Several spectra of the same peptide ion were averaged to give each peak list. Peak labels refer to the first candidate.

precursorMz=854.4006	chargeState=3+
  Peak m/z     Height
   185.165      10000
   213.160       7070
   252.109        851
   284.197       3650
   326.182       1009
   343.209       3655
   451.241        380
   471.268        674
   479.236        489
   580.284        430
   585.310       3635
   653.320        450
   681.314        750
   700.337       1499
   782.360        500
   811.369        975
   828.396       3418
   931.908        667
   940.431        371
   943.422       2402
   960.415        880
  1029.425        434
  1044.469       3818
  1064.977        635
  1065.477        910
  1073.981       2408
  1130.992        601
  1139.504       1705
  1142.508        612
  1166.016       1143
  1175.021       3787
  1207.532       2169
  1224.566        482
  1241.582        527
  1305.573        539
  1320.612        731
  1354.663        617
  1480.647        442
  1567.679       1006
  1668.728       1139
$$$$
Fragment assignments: 185.17 a2 | 213.16 b2 | 1044.47 y9 | 1175.02 y21^2 | 343.21 y3 | 284.20 b3 | 585.31 y5 | 828.40 y7 | 1073.98 y19^2 | 943.42 y8 | 1207.53 y10 | 1139.50 y20^2 | 700.34 y6 | 1166.02 y21-H2O^2 | 1668.73 y14 | 326.18 y3-NH3 | 1567.68 y13 | 811.37 y7-NH3 | 1065.48 y19-NH3^2 | 960.42 y16^2 | 252.11 int(GH[+57.0215]) | 1320.61 y11 | 471.27 y4 | 931.91 y15^2 | 1064.98 y19-H2O^2 | 1354.66 b13 | 1130.99 y20-NH3^2 | 1241.58 b12 | 1224.57 y22^2 | 1480.65 y12
Best match: LVAMGGIGH[+57.0215]TSC[+57.0215]LYTDQDNQPAR (confidence 0.99)
Mods: carbamidomethylation on H9 and carbamidomethylation on C12
Molecular formula: C106H169N33O37S2
Calculated mass: 2560.1799 Da
Taxon: Escherichia coli
Residues whose order the peaks leave open: G5-I7, P21-R23

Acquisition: Species sampled: Escherichia coli. Spectra were acquired by HCD fragmentation.